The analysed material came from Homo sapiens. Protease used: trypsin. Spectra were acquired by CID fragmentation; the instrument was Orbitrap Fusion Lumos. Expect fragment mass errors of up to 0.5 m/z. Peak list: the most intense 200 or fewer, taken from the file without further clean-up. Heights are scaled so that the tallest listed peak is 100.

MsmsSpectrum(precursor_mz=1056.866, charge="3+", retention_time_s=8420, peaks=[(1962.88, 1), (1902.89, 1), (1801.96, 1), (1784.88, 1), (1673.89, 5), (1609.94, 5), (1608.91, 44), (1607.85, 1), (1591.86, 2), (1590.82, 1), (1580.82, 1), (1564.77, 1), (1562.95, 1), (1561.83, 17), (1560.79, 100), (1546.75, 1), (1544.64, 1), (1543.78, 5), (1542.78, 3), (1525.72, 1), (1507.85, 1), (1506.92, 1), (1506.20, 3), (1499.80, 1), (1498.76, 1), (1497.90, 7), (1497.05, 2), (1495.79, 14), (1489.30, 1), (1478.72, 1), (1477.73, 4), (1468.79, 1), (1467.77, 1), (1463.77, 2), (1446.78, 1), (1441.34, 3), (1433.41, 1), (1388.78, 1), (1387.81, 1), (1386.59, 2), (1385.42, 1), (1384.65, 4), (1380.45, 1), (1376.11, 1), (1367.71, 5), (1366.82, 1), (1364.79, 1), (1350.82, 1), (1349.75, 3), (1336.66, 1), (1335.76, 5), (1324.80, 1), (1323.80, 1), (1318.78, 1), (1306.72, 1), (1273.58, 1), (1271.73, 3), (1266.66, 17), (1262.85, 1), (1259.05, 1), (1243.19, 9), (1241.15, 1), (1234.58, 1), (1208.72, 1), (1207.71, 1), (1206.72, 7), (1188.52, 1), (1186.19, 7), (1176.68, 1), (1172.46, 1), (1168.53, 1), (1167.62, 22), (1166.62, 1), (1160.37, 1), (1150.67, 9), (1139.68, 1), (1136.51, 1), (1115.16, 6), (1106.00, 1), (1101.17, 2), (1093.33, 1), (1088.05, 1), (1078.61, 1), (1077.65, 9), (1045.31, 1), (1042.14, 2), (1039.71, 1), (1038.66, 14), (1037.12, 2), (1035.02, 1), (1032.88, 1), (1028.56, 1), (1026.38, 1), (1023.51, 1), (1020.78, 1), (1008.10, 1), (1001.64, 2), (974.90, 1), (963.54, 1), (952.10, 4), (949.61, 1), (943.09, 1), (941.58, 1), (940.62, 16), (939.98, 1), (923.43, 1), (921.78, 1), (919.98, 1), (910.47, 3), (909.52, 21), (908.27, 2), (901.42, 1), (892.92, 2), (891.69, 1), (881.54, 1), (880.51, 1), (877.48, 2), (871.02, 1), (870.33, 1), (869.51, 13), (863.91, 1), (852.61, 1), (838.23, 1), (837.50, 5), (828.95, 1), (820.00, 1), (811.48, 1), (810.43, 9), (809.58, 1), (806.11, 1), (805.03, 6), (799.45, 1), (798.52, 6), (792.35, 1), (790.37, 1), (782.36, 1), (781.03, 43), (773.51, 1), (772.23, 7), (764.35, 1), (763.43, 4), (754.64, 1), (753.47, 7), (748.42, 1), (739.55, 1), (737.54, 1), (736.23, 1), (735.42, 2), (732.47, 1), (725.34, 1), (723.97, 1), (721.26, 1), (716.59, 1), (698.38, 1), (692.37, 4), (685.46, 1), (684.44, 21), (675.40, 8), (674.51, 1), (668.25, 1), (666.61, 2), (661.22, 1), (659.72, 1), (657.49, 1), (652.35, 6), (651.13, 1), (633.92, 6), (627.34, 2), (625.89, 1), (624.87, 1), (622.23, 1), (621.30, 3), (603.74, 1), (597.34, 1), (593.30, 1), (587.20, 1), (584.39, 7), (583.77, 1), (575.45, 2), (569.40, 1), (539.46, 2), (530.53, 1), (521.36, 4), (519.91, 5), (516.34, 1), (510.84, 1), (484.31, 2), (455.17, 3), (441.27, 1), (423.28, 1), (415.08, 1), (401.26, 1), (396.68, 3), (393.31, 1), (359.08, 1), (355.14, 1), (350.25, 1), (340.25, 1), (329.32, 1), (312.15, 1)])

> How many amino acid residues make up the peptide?
26 residues.

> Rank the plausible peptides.
(tmt)-YQMTGVEEVTQIPQEEHAANGPELLR
ID confidence: 99%

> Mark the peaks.
627.34	y5
684.44	y6
798.52	y7
869.51	y8
940.62	y9
1077.65	y10
1206.72	y11
1335.76	y12
1463.77	y13
1560.79	y14
781.03	y14 2+
1673.89	y15
837.50	y15 2+
952.10	y17 2+
1001.64	y18 2+
521.36	b2
652.35	b3
753.47	b4
810.43	b5
909.52	b6
1038.66	b7
1167.62	b8
584.39	b8 2+
1266.66	b9
633.92	b9 2+
1367.71	b10
1495.79	b11
1608.91	b12
1115.16	b17 2+
1186.19	b19 2+
1243.19	b20 2+
1271.73	b21 2+
1384.65	b23 2+
1441.34	b24 2+
1497.90	b25 2+
1542.78	y14-H2O
1543.78	y14-NH3
1349.75	b10-H2O
1477.73	b11-H2O
1150.67	b18 2+ or b8-NH3
685.46	y6 13C
754.64	b4 13C
799.45	y7 13C
811.48	b5 13C
870.33	y8 13C
910.47	b6 13C
941.58	y9 13C
1039.71	b7 13C
1078.61	y10 13C
1168.53	b8 13C
1207.71	y11 13C
1336.66	y12 13C
1350.82	b10-H2O 13C
1478.72	b11-H2O 13C
1544.64	y14-NH3 13C
1561.83	y14 13C
1609.94	b12 13C

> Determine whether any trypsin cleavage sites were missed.
None.

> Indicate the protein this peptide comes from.
Disintegrin and metalloproteinase domain-containing protein 10 (ADAM10, O14672), residues 185 to 210.